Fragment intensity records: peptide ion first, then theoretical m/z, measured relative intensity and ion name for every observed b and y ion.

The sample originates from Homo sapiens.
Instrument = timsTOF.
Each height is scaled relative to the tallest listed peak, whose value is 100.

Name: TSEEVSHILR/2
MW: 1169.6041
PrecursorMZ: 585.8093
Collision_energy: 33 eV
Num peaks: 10
401.287 65 y(3)
447.172 63 b(4)
538.346 37 y(4)
625.378 74 y(5)
633.273 48 b(6)
724.446 100 y(6)
853.489 18 y(7)
883.416 12 b(8)
982.532 77 y(8)
1069.564 85 y(9)

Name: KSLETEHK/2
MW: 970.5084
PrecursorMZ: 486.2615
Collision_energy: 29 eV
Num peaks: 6
514.262 100 y(4)
643.305 33 y(5)
688.351 43 b(6)
756.389 39 y(6)
825.410 16 b(7)
843.421 62 y(7)

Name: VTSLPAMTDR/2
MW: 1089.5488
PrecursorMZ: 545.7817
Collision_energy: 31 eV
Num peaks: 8
201.123 81 b(2)
522.234 44 y(4)
569.329 59 b(6)
593.271 70 y(5)
690.324 100 y(6)
803.408 39 y(7)
890.440 33 y(8)
991.488 19 y(9)

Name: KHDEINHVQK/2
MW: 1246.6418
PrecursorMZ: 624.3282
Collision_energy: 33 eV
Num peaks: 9
510.231 88 b(4)
623.315 11 b(5)
625.342 100 y(5)
738.426 74 y(6)
867.468 54 y(7)
874.417 76 b(7)
973.485 27 b(8)
982.495 57 y(8)
1119.554 22 y(9)

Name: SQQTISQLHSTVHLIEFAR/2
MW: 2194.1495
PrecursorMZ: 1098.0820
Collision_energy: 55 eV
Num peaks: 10
445.204 77 b(4)
522.267 78 y(4)
635.351 100 y(5)
748.435 54 y(6)
885.494 47 y(7)
886.463 60 b(8)
984.562 62 y(8)
1023.522 18 b(9)
1110.554 23 b(10)
1172.642 43 y(10)

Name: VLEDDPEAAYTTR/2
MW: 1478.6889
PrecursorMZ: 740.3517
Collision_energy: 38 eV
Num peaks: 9
213.160 44 b(2)
342.202 60 b(3)
540.278 25 y(4)
572.256 77 b(5)
611.315 36 y(5)
682.352 8 y(6)
908.447 100 y(8)
1023.474 51 y(9)
1138.501 71 y(10)

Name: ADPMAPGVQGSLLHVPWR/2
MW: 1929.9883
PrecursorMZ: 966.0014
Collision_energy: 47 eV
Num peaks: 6
284.124 42 b(3)
458.251 100 y(3)
557.319 59 y(4)
640.276 56 b(7)
1064.600 21 y(9)
1445.801 31 y(13)

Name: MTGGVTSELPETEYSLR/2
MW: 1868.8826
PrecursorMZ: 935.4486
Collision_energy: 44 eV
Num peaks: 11
347.138 74 b(4)
375.235 41 y(3)
446.207 32 b(5)
547.254 100 b(6)
634.286 80 b(7)
763.329 28 b(8)
876.413 17 b(9)
973.466 20 b(10)
994.484 36 y(8)
1107.568 33 y(9)
1424.690 49 y(12)

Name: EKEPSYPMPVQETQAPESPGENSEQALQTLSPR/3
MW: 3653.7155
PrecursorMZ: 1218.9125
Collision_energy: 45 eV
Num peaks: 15
272.172 60 y(2)
387.187 56 b(3)
573.336 82 y(5)
701.394 75 y(6)
734.336 40 b(6)
765.381 100 y(14)(2+)
813.908 55 y(15)(2+)
822.882 41 b(14)(2+)
858.401 66 b(15)(2+)
885.515 47 y(8)
970.471 66 y(18)(2+)
1005.990 57 y(19)(2+)
1158.550 29 b(10)
1213.544 70 b(22)(2+)
1644.757 35 b(14)

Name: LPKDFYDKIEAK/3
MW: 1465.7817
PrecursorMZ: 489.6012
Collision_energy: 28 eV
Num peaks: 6
218.150 64 y(2)
628.830 99 y(10)(2+)
703.398 100 y(6)
866.462 10 y(7)
1013.530 60 y(8)
1128.557 58 y(9)

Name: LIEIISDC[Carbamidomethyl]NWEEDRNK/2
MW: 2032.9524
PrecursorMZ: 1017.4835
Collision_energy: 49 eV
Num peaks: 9
356.218 81 b(3)
417.257 94 y(3)
469.302 100 b(4)
532.284 19 y(4)
582.386 71 b(5)
661.326 66 y(5)
790.369 87 y(6)
1090.491 11 y(8)
1452.581 62 y(11)

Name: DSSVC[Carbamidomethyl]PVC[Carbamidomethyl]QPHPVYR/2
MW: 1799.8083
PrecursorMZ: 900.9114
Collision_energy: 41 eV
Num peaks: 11
290.098 68 b(3)
389.167 26 b(4)
534.303 70 y(4)
549.197 100 b(5)
646.250 19 b(6)
745.319 62 b(7)
768.415 54 y(6)
1033.408 59 b(9)
1056.504 63 y(8)
1252.625 74 y(10)
1267.519 53 b(11)

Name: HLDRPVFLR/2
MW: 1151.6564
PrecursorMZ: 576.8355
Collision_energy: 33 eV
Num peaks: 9
251.150 46 b(2)
435.271 34 y(3)
522.278 8 b(4)
631.393 100 y(5)
787.494 64 y(6)
865.468 15 b(7)
902.521 39 y(7)
978.552 27 b(8)
1015.605 62 y(8)